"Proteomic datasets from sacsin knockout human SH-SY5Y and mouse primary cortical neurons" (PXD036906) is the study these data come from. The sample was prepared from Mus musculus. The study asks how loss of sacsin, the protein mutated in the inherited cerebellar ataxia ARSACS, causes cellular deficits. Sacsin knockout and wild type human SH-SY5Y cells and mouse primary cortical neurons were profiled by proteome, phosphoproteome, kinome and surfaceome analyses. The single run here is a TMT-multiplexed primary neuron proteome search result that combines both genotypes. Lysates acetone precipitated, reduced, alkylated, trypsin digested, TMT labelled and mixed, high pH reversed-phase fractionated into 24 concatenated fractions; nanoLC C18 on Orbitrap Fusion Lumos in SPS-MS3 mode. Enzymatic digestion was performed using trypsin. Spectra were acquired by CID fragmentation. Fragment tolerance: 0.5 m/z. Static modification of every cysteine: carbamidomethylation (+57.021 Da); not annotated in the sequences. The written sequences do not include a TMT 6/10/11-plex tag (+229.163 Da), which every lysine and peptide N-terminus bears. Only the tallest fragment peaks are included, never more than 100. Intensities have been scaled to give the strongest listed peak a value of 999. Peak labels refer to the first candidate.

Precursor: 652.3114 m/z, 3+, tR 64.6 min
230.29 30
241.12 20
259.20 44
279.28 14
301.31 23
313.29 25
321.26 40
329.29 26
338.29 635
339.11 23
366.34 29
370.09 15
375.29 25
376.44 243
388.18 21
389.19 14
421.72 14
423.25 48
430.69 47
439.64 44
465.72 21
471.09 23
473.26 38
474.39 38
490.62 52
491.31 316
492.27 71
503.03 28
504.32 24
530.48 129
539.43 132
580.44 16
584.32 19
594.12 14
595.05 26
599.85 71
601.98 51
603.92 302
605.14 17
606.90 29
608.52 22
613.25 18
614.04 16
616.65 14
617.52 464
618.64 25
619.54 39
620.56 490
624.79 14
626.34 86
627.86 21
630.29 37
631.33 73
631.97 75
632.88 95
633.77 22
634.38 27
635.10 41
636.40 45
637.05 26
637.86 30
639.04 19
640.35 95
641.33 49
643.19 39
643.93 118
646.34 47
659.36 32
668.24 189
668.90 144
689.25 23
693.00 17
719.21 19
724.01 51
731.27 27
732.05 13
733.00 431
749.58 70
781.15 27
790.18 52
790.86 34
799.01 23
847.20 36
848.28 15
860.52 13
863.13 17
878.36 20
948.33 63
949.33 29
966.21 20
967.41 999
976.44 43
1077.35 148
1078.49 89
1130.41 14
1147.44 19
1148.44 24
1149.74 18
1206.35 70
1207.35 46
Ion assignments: 376.44 is y1 | 491.31 is y2 | 620.56 is y3 | 504.32 is y6 2+ | 948.33 is b6 | 1077.35 is b7 | 539.43 is b7 2+ | 603.92 is b8 2+ | 733.00 is b10 2+ | 473.26 is y2-H2O | 530.48 is b7-H2O 2+ | 668.24 is b9 2+ or y9-NH3 2+ | 492.27 is y2 isotope | 949.33 is b6 isotope | 1078.49 is b7 isotope
Call: MIEEDTEEEEDK
Assignment confidence: 0.99
Next best: none in contention
PTMs: only the fixed ones
Molecular formula: C75[13C]8H133N15[15N]2O34S
Calculated mass: 1953.9131 Da
Mass error: -0.4 ppm
Backbone bonds with an ion: 6 of 11
Measured neutral mass: 1953.912 Da